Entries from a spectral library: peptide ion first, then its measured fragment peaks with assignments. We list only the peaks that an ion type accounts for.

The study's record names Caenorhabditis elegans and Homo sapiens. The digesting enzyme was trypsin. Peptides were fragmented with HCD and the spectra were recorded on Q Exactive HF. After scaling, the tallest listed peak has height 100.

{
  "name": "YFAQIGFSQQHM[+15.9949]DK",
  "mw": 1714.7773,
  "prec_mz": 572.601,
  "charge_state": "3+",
  "masses": [120.081,129.102,130.087,136.076,147.113,171.113,172.108,177.102,191.118,200.103,205.098,214.155,216.100,219.113,242.150,257.122,262.140,283.144,311.139,344.159,345.177,347.173,382.176,409.179,445.198,482.239,515.244,518.732,538.233,546.235,547.239,603.785,610.292,656.284,657.276,658.809,659.301,674.298,802.351,825.385,889.382,972.454,1029.474,1036.443,1093.473,1206.557],
  "heights": [57,3,3,100,2,3,1,8,5,34,2,8,2,3,2,2,4,59,18,1,4,6,3,6,5,5,4,2,2,10,12,6,3,1,2,2,5,3,1,6,9,2,12,4,12,5],
  "assignment": ["imm(F)","y1-H2O","y1-NH3","imm(Y)","y1","int. IG","int. AQ-CO","int. GF-CO","int. FA-CO","int. AQ","int. GF","int. QI-CO","int. SQ","int. FA","int. QI","int. QQ","y2","a2","b2","int. SQQ","y3-CH4SO","int. FAQ","b3","y3","y7^2","y4-CH4SO","y9-CH4SO^2","y8^2","y9-H2O^2","y4","y9^2","y10^2","y5-CH4SO","y5-H2O","y5-NH3","y11-H2O^2","y11-NH3^2","y5","y6","y7-CH4SO","y7","y8-CH4SO","y9-CH4SO","y8","y9","y10"]
}
Probability: 99%

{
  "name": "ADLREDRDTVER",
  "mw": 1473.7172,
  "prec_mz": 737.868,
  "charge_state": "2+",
  "masses": [102.056,112.087,157.108,158.092,175.119,201.123,217.083,287.135,304.162,399.238,504.279,514.261,585.294,601.298,619.304,635.830,636.323,641.804,644.834,650.811,700.330,728.861,758.386,775.409,971.457,1282.605,1300.618],
  "heights": [4,5,7,7,83,8,3,4,4,4,29,11,6,4,13,58,48,6,83,17,18,100,3,9,5,4,9],
  "assignment": ["imm(E)","imm(R-NH3)","y1-H2O","y1-NH3","y1","int. TV","int. DT","y2-NH3","y2","int. LRE","y4","int. DLRE","b5","y5-H2O","y5","y10-H2O^2","y10-NH3^2","b11-H2O^2","y10^2","b11^2","b6","prec-H2O^2","y6-NH3","y6","b8","b11-H2O","b11"]
}
Probability: 99%

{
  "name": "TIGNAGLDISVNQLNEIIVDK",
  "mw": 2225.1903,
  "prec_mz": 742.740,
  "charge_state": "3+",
  "masses": [172.072,183.113,187.144,197.128,199.181,201.124,214.119,215.139,226.083,227.176,228.134,229.118,243.109,244.092,244.133,262.140,272.162,286.139,301.151,339.166,357.176,361.208,368.195,386.202,439.230,440.214,457.240,470.261,474.293,496.252,497.234,527.303,587.378,609.334,610.326,627.345,716.417,724.361,725.352,830.463,837.442,838.437,855.458,924.480,943.548,1054.584,1071.603,1168.619,1185.647],
  "heights": [5,4,100,6,5,10,6,26,13,4,5,5,30,18,6,46,4,6,4,9,43,42,6,6,6,8,10,19,35,6,8,6,14,5,9,4,11,5,8,43,4,5,4,11,25,9,7,4,18],
  "assignment": ["int. GN","int. IS-H2O","a2","b2-H2O","int. II-CO","int. IS","int. VN","b2","int. NE-H2O","int. II","int. LN","int. LD","int. NQ","int. NE","y2-H2O","y2","b3","int. GLD","int. SVN","int. LNE-H2O","int. LNE","y3","b4-H2O","b4","b5-H2O","b5-NH3","b5","int. LNEI","y4","b6-H2O","b6-NH3","y9-H2O^2","y5","b7-H2O","b7-NH3","b7","y6","b8-H2O","b8-NH3","y7","b9-H2O","b9-NH3","b9","b10-H2O","y8","y9-NH3","y9","y10-NH3","y10"]
}
Probability: 99%